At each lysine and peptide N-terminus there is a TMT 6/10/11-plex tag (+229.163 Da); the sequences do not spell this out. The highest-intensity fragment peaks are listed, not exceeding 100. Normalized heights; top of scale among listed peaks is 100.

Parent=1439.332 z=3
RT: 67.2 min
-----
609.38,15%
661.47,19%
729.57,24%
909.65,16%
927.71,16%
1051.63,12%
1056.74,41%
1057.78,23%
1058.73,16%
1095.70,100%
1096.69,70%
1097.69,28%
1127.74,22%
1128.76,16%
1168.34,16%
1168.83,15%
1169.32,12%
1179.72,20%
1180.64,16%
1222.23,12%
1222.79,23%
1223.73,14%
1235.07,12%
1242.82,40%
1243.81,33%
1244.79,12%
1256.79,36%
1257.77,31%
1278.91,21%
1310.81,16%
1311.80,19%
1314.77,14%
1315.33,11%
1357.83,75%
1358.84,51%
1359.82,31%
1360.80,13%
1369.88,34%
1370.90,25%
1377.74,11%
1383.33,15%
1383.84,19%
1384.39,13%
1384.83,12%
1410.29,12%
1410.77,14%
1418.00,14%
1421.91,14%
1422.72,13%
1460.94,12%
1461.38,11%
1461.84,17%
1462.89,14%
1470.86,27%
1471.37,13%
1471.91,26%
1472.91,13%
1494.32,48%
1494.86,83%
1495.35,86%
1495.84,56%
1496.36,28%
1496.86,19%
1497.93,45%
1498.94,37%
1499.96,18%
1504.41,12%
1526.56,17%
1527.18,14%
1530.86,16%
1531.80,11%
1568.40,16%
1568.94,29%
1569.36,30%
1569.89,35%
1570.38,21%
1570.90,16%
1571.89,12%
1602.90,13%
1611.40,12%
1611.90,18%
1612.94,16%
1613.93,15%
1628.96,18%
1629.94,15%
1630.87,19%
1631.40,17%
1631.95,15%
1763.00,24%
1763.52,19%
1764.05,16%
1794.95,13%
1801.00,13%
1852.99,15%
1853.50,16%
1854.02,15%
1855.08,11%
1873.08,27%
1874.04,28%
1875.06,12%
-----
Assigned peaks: 609.38 (y5) | 729.57 (b5) | 909.65 (b7-H2O) | 927.71 (b7) | 1051.63 (y19^2) | 1056.74 (b8) | 1057.78 (b8 M+1) | 1095.70 (y9) | 1096.69 (y9 M+1) | 1127.74 (b9) | 1128.76 (b9 M+1) | 1222.79 (y22^2) | 1242.82 (y10) | 1243.81 (y10 M+1) | 1256.79 (b10) | 1257.77 (b10 M+1) | 1357.83 (y11) | 1358.84 (y11 M+1) | 1369.88 (b11) | 1370.90 (b11 M+1) | 1410.29 (y25^2) | 1470.86 (y12) | 1471.37 (b26-H2O^2) | 1497.93 (b12) | 1498.94 (b12 M+1) | 1530.86 (y27^2) | 1571.89 (y13) | 1611.40 (b28^2) | 1628.96 (y14) | 1629.94 (y14 M+1) | 1630.87 (y29^2) | 1801.00 (y16) | 1873.08 (b15) | 1874.04 (b15 M+1)
Top hit: SLGQNPTEAELQDM[Oxidation]INEVDADGN[Deamidated]GTIDFPEFLTMMAR
P(correct): 0.85
Other contenders: none of these [0.15]
PTMs: oxidation on M14 and deamidation on N23; Monoisotopic mass: 4314.9810 Da; Intensity explained: 43%; Bond coverage: 17 of 36; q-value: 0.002; Residues whose order the peaks leave open: S1-N5, P6-T7, D13-I15, N16-V18, D19-D21, G22-N23, P29-L32, T33-R37

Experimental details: Taxonomy: Mus musculus. Sample conditions: material: cerebral cortex; time: adult; extract: N-glycopeptides (HILIC and multi-lectin enrichment, PNGase F deglycosylated); fraction: 9. Digestion: trypsin. Mass spectrometer Orbitrap Fusion Lumos, fragmentation CID. Expect fragment mass errors of up to 0.5 m/z.